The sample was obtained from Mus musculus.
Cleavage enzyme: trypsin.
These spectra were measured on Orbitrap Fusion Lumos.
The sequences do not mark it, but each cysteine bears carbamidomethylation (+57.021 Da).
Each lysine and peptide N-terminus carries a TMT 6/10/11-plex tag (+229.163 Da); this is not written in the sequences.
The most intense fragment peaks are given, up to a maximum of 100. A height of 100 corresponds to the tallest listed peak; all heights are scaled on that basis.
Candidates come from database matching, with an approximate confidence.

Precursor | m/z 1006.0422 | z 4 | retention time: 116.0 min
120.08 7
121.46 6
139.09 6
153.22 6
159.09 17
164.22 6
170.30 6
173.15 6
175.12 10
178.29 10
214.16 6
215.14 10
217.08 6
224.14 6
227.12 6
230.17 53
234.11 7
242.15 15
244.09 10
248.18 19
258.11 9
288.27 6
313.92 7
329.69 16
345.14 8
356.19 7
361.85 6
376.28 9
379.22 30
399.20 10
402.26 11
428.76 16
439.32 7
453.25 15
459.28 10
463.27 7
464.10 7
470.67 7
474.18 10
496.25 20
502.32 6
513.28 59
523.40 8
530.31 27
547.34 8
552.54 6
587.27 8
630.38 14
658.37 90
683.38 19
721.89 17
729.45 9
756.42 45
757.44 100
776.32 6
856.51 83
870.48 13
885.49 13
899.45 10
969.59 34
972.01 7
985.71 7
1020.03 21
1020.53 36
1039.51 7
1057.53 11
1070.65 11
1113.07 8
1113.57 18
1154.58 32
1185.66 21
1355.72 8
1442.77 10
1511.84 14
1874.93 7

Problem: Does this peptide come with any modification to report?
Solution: None.

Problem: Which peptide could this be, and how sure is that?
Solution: TAGAQVVLTDQELQLWPSDLDKPSASEGLPPGSR
Chance of being right: 0.99

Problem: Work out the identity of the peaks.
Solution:
175.12 → y1 +R
513.28 → y5
683.38 → y7 +GL
899.45 → y9 +SE
1057.53 → y11 +SA
1154.58 → y12 +P
1511.84 → y13 +K
756.42 → y13++
870.48 → y15++ +LD
1020.03 → y18++ +PSD
1113.07 → y19++ +W
402.26 → b2 +TA
459.28 → b3 +G
530.31 → b4 +A
658.37 → b5 +Q
757.44 → b6 +V
856.51 → b7 +V
969.59 → b8 +L
1070.65 → b9 +T
1185.66 → b10 +D
1442.77 → b12 +QE
399.20 → y4-NH3
496.25 → y5-NH3
1039.51 → y11-H2O
502.32 → a4
630.38 → a5
729.45 → a6
214.16 → int. LQ-CO
215.14 → int. LT
217.08 → int. TD
242.15 → int. LQ
244.09 → int. DQ
258.11 → int. QE
345.14 → int. TDQ
356.19 → int. GAQV
474.18 → int. TDQE
885.49 → int. PSDLDK
159.09 → immonium W
230.17 → whole tag
1020.53 → y18++ isotope
1113.57 → y19++ isotope